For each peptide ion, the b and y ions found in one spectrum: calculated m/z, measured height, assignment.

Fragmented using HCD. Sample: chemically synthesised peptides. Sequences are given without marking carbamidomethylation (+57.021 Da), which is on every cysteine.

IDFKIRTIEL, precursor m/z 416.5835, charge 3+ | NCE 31
132.102	999	y1
229.118	420	b2
261.145	80	y2
376.187	50	b3
387.237	80	b6++
436.782	180	y7++
437.761	290	b7++
494.303	120	b8++
504.282	60	b4
510.316	170	y8++
558.824	300	b9++
567.830	300	y9++
631.377	160	y5
744.461	350	y6
773.467	50	b6
872.556	160	y7
874.515	230	b7
987.599	40	b8

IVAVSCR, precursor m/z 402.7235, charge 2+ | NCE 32
175.119	90	y1
213.160	160	b2
284.197	30	b3
335.150	20	y2
422.182	130	y3
521.250	150	y4
592.287	999	y5
691.356	170	y6

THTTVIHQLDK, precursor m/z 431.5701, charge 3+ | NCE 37
147.113	320	y1
239.114	999	b2
262.140	300	y2
320.674	160	y5++
340.162	150	b3
375.224	130	y3
377.216	60	y6++
395.714	50	b7++
426.751	20	y7++
441.209	100	b4
459.743	30	b8++
477.274	20	y8++
503.282	210	y4
516.285	10	b9++
540.278	90	b5
640.341	310	y5
653.362	70	b6
753.425	130	y6
790.421	20	b7
852.494	60	y7
953.541	20	y8

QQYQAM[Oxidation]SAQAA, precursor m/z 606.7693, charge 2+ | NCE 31
161.092	999	y2
257.124	509	b2
289.151	414	y3
420.188	433	b3
548.246	414	b4
619.283	697	b5
766.319	414	b6
853.351	528	b7
924.388	584	b8

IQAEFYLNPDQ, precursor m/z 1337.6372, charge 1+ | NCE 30
147.076	150	y1
242.150	220	b2
262.103	190	y2
313.187	180	b3
359.156	999	y3
442.230	200	b4
473.199	260	y4
589.298	190	b5
752.361	330	b6
865.445	100	b7

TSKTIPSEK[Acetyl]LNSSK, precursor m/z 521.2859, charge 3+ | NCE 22
147.113	30	y1
161.092	30	y3++
189.087	60	b2
234.145	60	y2
274.656	40	y5++
314.687	140	b6++
317.182	30	b3
321.177	120	y3
358.203	150	b7++
359.708	270	y6++
418.230	40	b4
422.724	150	b8++
424.230	170	y7++
435.220	400	y4
467.746	10	y8++
507.777	460	b9++
516.272	999	y9++
531.314	529	b5
548.304	719	y5
564.319	80	b10++
572.814	30	y10++
621.340	40	b11++
628.366	30	b6
664.856	30	b12++
687.385	210	y12++
715.398	130	b7
718.409	539	y6
730.901	130	y13++
844.441	90	b8
847.452	230	y7
934.484	140	y8
1014.547	80	b9
1031.537	30	y9

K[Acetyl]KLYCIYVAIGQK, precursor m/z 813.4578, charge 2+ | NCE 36
147.113	450	y1
275.171	70	y2
299.208	549	b2
332.193	999	y3
412.292	230	b3
445.277	539	y4
446.269	60	y8++
516.314	629	y5
575.355	170	b4
615.382	230	y6
735.386	110	b5
778.446	310	y7
848.470	420	b6
891.530	80	y8
1011.533	390	b7
1051.560	220	y9
1110.602	100	b8
1181.639	120	b9
1214.624	220	y10
1327.708	230	y11

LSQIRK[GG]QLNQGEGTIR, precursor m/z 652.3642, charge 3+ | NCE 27
175.119	90	y1
201.123	140	b2
329.182	90	b3
380.701	30	y7++
389.251	40	y3
420.756	40	b6++
437.723	80	y8++
442.266	40	b4
446.272	250	y4
484.785	200	b7++
541.327	220	b8++
575.315	170	y5
598.349	300	b9++
632.336	999	y6
662.378	180	b10++
679.363	50	y11++
690.889	40	b11++
755.410	50	b12++
757.413	340	y12++
760.395	500	y7
813.955	360	y13++
840.505	50	b6
874.438	649	y8
877.985	519	y14++
921.501	480	y15++
968.564	160	b7
987.522	220	y9
1081.648	100	b8
1195.691	30	b9

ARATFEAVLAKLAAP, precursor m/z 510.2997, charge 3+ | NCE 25
116.071	999	y1
187.108	210	y2
338.674	60	b6++
342.226	130	y7++
374.193	290	b7++
391.760	50	y8++
400.230	20	b4
423.727	170	b8++
480.269	70	b9++
499.324	100	y5
515.788	40	b10++
547.299	70	b5
570.361	420	y6
579.835	20	b11++
615.858	40	y12++
636.377	110	b12++
651.377	30	y13++
671.896	340	b13++
676.341	250	b6
683.445	410	y7
707.414	310	b14++
747.378	739	b7
782.513	50	y8
846.447	649	b8
853.551	20	y9
959.531	170	b9
1030.568	250	b10
1158.663	20	b11

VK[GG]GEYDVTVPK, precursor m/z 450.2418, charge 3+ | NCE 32
147.113	100	y1
244.166	999	y2
272.179	10	y5++
342.214	80	b2
343.234	100	y3
399.235	20	b3
444.282	250	y4
528.278	110	b4
543.350	100	y5
658.377	70	y6
691.341	70	b5
806.368	200	b6
905.436	20	b7